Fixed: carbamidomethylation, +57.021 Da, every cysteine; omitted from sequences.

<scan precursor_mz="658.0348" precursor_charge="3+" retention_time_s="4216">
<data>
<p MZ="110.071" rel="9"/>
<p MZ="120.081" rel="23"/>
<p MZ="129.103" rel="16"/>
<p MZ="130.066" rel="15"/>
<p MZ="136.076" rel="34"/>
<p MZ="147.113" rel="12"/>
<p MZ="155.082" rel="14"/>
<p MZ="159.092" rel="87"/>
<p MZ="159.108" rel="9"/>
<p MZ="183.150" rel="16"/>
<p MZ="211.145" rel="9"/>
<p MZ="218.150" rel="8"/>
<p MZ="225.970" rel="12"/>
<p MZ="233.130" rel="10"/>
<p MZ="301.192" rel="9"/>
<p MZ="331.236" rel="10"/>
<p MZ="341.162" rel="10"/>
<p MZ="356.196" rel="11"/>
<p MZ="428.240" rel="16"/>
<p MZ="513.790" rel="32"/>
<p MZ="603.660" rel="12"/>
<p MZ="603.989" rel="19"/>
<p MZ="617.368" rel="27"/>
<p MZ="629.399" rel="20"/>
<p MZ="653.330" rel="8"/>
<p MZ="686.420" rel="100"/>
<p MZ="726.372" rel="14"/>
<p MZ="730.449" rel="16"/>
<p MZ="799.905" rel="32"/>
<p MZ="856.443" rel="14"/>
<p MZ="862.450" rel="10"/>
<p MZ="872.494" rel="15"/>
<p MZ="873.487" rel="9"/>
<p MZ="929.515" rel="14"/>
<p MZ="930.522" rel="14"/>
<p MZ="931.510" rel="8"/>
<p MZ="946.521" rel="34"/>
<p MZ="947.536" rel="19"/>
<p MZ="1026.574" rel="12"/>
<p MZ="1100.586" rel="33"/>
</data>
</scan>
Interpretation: KFDLLLTDPGWGGGAILAK 99%
Modified residues: none
Molecular formula: C93H146N22O25
Precursor error: -0.2 ppm
Bond coverage: 10 of 18
What each peak is:
  147.113 y1+
  218.150 y2+
  331.236 y3+
  629.399 y7+
  686.420 y8+
  872.494 y9+
  929.515 y10+
  1026.574 y11+
  513.790 y11++
  617.368 b5+
  730.449 b6+
  946.521 b8+
  1100.586 b10+
  129.103 y1-H2O+
  428.240 y9-NH3++
  155.082 internal PG
  341.162 internal PGW
  120.081 immonium F
  159.092 immonium W
  930.522 y10+ M+1

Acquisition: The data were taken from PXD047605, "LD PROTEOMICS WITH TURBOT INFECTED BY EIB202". Source organism: Scophthalmus maximus. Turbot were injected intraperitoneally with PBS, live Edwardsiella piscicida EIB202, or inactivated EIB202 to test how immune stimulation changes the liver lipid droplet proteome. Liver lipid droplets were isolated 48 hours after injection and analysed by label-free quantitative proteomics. Sample conditions: material: liver lipid droplets; time: 48 hours post-injection; treatment: PBS injection (control). The digesting enzyme was trypsin. Mass spectrometer: Q Exactive HF. Fragmentation method: HCD.